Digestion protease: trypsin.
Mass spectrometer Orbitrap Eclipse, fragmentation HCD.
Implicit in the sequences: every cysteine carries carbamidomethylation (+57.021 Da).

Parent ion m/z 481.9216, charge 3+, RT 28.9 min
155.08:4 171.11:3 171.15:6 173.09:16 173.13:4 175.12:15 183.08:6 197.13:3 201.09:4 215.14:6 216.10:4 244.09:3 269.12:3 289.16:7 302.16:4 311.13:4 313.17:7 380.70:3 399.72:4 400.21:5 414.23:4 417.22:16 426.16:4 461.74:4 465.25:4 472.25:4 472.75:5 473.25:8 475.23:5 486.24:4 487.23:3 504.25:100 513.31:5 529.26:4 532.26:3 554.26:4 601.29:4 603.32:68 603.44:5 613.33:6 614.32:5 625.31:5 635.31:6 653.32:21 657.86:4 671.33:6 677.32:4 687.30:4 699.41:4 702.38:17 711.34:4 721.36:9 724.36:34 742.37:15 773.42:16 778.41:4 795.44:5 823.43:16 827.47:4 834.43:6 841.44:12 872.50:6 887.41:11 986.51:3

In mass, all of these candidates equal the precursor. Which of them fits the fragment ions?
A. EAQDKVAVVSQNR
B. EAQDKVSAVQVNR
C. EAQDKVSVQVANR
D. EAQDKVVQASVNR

Answer: A, EAQDKVAVVSQNR.

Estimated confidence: near certain
Matched peaks:
171.11 internal VA
173.09 a2
175.12 y1
183.08 b2-H2O
201.09 b2
216.10 internal SQ
244.09 internal QD
289.16 y2
302.16 y5++
311.13 b3-H2O
414.23 internal DKVA
417.22 y3
426.16 b4-H2O
486.24 y4-H2O
487.23 y4-NH3
504.25 y4
554.26 b5-H2O
603.32 y5
613.33 y11-H2O++
653.32 b6-H2O
657.86 y12++
671.33 b6
702.38 y6
724.36 b7-H2O
742.37 b7
773.42 y7
823.43 b8-H2O
841.44 b8
872.50 y8